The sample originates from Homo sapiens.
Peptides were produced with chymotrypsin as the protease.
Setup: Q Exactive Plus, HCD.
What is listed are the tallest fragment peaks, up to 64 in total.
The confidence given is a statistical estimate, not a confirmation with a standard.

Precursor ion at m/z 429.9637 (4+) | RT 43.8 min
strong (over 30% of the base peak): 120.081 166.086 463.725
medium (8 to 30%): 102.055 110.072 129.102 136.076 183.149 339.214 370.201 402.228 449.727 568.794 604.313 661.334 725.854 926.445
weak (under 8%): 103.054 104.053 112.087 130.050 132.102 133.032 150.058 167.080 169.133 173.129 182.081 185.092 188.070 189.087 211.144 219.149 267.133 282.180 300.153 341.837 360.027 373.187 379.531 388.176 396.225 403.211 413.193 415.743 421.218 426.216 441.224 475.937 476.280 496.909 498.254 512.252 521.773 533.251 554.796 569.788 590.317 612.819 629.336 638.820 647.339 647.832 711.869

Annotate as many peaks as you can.
166.086,y1 +F
267.133,y2 +T
388.176,b3 +RC(+57.02)A
926.445,b7
463.725,b7^2
512.252,b8^2 +P
341.837,b8^3
568.794,b9^2 +L
379.531,b9^3
604.313,b10^2 +A
403.211,b10^3
661.334,b11^2 +N
441.224,b11^3
725.854,b12^2 +E
183.149,int(PL-CO)
211.144,int(PL)
282.180,int(PLA)
396.225,int(PLAN)
102.055,imm E
110.072,imm H
112.087,imm R-NH3
120.081,imm F

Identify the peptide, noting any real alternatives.
- RC(+57.02)AKC(+57.02)LHPLANETF | 0.99

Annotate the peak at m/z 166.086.
At m/z 166.086: y1, corresponding to the last residue (F), charge 1+.

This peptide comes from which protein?
Four and a half LIM domains protein 1 (FHL1, Q13642), residues 67 to 80.

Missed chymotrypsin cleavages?
Total missed: 2 (after L6 and L9).

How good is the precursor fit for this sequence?
The calculated value is m/z 429.9632, and the resulting error is +1.2 ppm.